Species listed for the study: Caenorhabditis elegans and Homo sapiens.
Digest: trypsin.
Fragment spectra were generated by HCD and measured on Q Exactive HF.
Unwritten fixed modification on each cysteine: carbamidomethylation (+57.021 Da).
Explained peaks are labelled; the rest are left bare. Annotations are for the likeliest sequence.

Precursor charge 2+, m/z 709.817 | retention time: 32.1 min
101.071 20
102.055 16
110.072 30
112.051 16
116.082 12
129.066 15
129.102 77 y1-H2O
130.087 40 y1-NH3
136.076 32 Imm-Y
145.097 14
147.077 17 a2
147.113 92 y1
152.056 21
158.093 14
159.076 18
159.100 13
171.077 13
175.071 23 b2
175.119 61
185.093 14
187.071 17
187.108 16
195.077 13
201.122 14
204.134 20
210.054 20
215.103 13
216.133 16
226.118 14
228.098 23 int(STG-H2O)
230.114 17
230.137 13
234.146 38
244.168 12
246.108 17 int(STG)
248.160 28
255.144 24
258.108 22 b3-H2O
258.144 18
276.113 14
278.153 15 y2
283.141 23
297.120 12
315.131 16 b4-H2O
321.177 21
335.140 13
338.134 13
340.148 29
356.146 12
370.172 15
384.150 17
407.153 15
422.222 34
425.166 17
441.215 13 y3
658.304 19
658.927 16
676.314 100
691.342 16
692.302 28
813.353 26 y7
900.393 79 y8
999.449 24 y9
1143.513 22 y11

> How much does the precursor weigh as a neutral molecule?
1417.619 Da, from (m/z − 1.00728) × 2.

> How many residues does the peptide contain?
It has 14 residues.

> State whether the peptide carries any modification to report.
No, none to report.

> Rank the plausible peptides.
SSTGSVSSNGNYMK (prob. 99%)

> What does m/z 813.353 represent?
It is y7 at m/z 813.353: the last 7 residues (SNGNYMK), charge 1+.

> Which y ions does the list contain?
y1, y2, y3, y7, y8, y9 and y11.

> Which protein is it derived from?
CUB-like domain-containing protein (CELE_F35E12.10, O02362, Caenorhabditis elegans), residues 434 to 447.